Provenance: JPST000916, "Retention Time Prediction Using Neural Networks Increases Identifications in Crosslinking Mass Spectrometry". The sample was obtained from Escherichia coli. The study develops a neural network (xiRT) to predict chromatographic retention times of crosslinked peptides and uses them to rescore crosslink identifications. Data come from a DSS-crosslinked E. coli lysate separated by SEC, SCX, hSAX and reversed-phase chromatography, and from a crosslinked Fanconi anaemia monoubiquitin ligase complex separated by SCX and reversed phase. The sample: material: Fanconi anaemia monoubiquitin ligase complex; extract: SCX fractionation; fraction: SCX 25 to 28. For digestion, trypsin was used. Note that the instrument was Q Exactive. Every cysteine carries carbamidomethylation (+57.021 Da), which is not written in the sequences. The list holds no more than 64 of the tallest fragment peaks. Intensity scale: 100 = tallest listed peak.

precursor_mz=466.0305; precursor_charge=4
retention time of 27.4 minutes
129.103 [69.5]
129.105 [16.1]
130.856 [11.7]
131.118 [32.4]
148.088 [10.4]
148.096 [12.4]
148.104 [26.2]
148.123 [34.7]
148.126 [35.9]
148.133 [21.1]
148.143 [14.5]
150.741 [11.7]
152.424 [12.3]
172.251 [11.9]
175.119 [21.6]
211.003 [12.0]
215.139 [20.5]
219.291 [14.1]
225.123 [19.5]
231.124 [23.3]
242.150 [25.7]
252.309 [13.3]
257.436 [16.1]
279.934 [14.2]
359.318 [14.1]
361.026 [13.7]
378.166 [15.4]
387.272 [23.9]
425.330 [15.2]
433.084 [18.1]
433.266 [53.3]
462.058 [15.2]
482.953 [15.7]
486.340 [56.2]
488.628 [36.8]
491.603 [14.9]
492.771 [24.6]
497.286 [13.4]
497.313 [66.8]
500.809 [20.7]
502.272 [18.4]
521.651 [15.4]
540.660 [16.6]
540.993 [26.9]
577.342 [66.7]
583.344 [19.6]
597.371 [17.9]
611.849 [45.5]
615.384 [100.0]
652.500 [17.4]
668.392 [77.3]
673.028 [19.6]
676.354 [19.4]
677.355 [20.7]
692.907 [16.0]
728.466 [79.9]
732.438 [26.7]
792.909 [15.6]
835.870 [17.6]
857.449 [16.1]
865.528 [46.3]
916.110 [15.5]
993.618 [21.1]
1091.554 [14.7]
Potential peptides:
  LQGVKINDKHIEVIVR, secure
Calculated monoisotopic mass: 1860.0945 Da | Explained intensity: 48% | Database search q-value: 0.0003 | Protein: DNA-directed RNA polymerase subunit beta' (rpoC, P0A8T8) | Organism: Escherichia coli | Measured neutral mass: 1860.093 Da
Peak assignments:
| m/z | ion |
|---|---|
| 615.384 | y(5) |
| 728.466 | y(6) |
| 668.392 | y(11)++ |
| 497.313 | y(8)++ |
| 486.340 | y(4) |
| 433.266 | y(7)++ |
| 865.528 | y(7) |
| 611.849 | y(10)++ |
| 488.628 | y(12)+++ |
| 540.993 | y(14)+++ iso1 |
| 732.438 | y(12)++ |
| 242.150 | b(2) |
| 387.272 | y(3) |
| 175.119 | y(1) |
| 993.618 | y(8) |
| 583.344 | y(15)+++ |
| 225.123 | b(2)-NH3 |
| 597.371 | y(5)-H2O |
| 540.660 | y(14)+++ |
| 521.651 | y(13)+++ |